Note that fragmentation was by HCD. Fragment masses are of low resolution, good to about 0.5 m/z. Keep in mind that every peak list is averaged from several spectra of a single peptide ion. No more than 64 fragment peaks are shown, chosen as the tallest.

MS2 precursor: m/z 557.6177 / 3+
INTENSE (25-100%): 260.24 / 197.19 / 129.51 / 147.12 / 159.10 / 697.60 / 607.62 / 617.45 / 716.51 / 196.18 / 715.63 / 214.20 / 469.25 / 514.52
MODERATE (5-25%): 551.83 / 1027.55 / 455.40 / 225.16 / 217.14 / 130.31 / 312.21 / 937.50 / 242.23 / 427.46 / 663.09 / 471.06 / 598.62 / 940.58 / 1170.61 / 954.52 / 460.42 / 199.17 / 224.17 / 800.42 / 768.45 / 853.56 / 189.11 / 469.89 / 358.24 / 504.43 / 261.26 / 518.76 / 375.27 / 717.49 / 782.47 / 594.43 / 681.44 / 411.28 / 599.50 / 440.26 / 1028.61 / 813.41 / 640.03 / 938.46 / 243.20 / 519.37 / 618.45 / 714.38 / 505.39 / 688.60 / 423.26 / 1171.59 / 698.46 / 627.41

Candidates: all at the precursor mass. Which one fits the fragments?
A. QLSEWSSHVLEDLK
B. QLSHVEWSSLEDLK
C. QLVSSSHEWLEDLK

A = QLSEWSSHVLEDLK. Tally of matched b and y ions: 17 for A, 9 for B and 8 for C.

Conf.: 0.99
Peak labels: 147.12 y1, 260.24 y2, 375.27 y3, 504.43 y4, 617.45 y5, 716.51 y6, 853.56 y7, 427.46 y7++, 940.58 y8, 471.06 y8++, 1027.55 y9, 514.52 y9++, 607.62 y10++, 715.63 y12++, 242.23 b2, 358.24 y3-NH3, 224.17 b2-H2O, 225.16 b2-NH3, 312.21 b3-NH3, 440.26 b4-H2O, 627.41 b5-NH3, 714.38 b6-NH3, 800.42 b7-H2O, 937.50 b8-H2O, 469.25 b8-H2O++, 518.76 b9-H2O++, 640.03 b11-H2O++, 697.60 b12-H2O++, 214.20 a2, 551.83 p-H2O+++, 159.10 immonium W, 618.45 y5 13C, 717.49 y6 13C, 938.46 b8-H2O 13C, 1028.61 y9 13C